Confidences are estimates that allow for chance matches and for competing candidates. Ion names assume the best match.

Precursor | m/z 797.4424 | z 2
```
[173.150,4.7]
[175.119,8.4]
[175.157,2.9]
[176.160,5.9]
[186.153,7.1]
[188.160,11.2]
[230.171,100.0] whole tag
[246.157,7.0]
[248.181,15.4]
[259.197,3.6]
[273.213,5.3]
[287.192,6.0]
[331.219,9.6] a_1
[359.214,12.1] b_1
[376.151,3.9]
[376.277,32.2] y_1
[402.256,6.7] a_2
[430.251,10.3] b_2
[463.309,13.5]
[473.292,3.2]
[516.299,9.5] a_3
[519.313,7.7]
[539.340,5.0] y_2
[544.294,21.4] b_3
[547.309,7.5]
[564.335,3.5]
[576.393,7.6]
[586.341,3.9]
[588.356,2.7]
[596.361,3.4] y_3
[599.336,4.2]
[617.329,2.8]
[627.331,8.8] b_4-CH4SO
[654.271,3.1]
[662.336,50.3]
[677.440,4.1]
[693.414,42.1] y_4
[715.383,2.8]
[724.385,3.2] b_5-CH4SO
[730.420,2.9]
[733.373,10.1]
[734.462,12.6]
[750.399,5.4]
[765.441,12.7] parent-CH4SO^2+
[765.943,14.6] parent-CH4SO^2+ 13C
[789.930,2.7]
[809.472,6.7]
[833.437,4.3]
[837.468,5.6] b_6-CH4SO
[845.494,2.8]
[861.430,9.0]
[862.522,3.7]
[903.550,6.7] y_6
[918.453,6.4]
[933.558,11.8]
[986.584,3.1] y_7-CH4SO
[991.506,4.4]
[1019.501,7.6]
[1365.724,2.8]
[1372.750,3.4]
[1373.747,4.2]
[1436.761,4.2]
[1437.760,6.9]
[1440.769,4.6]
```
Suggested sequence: [TMT6plex]-EANM[Oxidation]PLPGYK[TMT6plex]
How sure: 0.99
Monoisotopic mass: 1592.8638 Da
Share of listed intensity explained: 49%
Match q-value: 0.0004
Species: Mus musculus
Neutral mass: 1592.870 Da
Stretches of unproven order: P5-L6

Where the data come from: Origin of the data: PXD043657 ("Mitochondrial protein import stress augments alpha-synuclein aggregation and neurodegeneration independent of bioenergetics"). The biological source of the sample is Mus musculus. Sample conditions: material: spinal cord, Triton X-100 insoluble fraction; extract: 0.5% Triton X-100 insoluble fraction. The proteins were cleaved with trypsin. Measured on Orbitrap Fusion Lumos.